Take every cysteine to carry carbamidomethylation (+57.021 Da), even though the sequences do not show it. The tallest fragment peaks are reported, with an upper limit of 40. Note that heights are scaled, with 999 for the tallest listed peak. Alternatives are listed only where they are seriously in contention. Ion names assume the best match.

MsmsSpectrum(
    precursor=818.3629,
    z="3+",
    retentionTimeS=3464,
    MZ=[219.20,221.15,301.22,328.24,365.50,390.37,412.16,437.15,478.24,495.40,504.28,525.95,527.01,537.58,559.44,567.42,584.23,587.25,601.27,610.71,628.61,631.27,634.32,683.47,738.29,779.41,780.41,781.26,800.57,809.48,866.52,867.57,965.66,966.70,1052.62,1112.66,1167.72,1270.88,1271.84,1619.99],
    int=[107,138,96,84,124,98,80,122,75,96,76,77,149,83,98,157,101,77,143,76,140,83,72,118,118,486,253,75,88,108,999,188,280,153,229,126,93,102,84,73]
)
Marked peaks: nothing assigned
Best match: no peptide assigned
Measured neutral mass: 2452.067 Da

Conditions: Proteins were cut into peptides with trypsin. The technique used to fragment the peptides was HCD. Fragment m/z values are accurate only to about 0.5.